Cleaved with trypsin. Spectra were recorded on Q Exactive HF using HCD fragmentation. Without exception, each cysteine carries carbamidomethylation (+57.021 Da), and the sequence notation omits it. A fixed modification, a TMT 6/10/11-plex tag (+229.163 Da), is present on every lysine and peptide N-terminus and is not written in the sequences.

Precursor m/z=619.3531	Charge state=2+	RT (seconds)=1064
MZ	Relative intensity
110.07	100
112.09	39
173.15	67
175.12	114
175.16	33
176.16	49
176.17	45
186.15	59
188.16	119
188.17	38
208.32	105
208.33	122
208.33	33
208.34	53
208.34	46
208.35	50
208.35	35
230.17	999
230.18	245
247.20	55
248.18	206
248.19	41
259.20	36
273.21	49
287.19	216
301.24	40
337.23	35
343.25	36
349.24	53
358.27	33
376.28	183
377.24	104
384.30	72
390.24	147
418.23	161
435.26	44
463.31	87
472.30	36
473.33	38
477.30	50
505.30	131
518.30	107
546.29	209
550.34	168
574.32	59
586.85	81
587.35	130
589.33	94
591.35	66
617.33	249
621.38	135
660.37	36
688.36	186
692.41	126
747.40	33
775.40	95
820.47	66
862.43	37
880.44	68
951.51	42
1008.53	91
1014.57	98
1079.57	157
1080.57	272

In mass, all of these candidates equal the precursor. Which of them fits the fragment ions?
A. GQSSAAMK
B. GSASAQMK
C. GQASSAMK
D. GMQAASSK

D: GMQAASSK.

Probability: 99%
Peaks accounted for:
- whole tag, 230.17
- a1, 259.20
- b1, 287.19
- y1-18, 358.27
- y1, 376.28
- a2, 390.24
- b2, 418.23
- y2, 463.31
- a3, 518.30
- b3, 546.29
- y3, 550.34
- a4, 589.33
- b4, 617.33
- y4, 621.38
- a5, 660.37
- b5, 688.36
- y5, 692.41
- a6, 747.40
- b6, 775.40
- y6, 820.47
- b7, 862.43
- y7, 951.51